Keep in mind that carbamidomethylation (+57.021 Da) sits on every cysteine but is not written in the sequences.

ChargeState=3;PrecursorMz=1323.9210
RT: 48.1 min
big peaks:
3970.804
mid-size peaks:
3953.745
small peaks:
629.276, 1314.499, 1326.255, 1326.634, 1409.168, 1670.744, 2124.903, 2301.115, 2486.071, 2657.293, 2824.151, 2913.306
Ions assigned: b6 629.28; y10 1314.50
Peptide: DAEEAISQTIDTIVDM(ox)IKN(-nh3)NVEQVCCSFECQPAR
Match probability: 10%
Other possibilities: DAEEAISQTIDTIVDM(ox)IKNN(-nh3)VEQVCCSFECQPAR (10%); DAEEAISQ(-nh3)TIDTIVDM(ox)IKNNVEQVCCSFECQPAR (10%); DAEEAISQTIDTIVDM(ox)IKNNVEQ(-nh3)VCCSFECQPAR (5%)
Localization is not certain.

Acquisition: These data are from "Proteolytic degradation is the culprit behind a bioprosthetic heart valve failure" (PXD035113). The sample was taken from Homo sapiens. Enzymatic digestion was performed using trypsin. Recorded on maXis.